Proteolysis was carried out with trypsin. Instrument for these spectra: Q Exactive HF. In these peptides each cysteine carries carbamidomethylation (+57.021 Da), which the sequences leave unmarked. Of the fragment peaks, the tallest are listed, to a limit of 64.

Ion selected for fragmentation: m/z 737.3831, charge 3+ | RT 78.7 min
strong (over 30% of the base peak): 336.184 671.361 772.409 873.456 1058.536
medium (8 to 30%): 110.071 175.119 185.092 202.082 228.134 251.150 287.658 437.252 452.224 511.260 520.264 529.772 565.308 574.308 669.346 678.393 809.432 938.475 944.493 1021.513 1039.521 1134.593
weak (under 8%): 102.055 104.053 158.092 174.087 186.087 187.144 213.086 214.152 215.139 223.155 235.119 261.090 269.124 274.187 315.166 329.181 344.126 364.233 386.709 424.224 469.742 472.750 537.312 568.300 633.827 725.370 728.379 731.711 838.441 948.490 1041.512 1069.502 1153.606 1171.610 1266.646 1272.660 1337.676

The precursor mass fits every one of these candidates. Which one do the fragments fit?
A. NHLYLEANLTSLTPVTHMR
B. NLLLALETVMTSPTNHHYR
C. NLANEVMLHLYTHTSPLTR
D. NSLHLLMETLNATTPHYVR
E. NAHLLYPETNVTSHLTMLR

Pick D, NSLHLLMETLNATTPHYVR.

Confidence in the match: high
Fragment assignments:
* 102.055 = Imm-E
* 104.053 = Imm-M
* 110.071 = Imm-H
* 158.092 = y1-NH3
* 174.087 = a2
* 175.119 = y1
* 186.087 = internal-NA
* 187.144 = internal-TL-CO
* 202.082 = b2
* 215.139 = internal-TL
* 223.155 = internal-LH-CO
* 228.134 = internal-LN
* 235.119 = internal-PH
* 251.150 = internal-LH
* 261.090 = internal-ME
* 274.187 = y2
* 287.658 = y4++
* 315.166 = b3
* 329.181 = internal-TLN
* 336.184 = y5++
* 364.233 = internal-LHL
* 386.709 = y6++
* 437.252 = y3
* 452.224 = b4
* 469.742 = b8++
* 472.750 = y8++
* 511.260 = b9-H2O++
* 520.264 = b9++
* 529.772 = y9++
* 537.312 = a5
* 565.308 = b5
* 574.308 = y4
* 633.827 = b11++
* 669.346 = b12++
* 671.361 = y5
* 678.393 = b6
* 731.711 = p-NH3+++
* 772.409 = y6
* 809.432 = b7
* 873.456 = y7
* 938.475 = b8
* 944.493 = y8
* 948.490 = y16++
* 1021.513 = b9-H2O
* 1039.521 = b9
* 1041.512 = y9-NH3
* 1058.536 = y9
* 1134.593 = b10-H2O
* 1153.606 = y10-H2O
* 1171.610 = y10
* 1266.646 = b11
* 1272.660 = y11
* 1337.676 = b12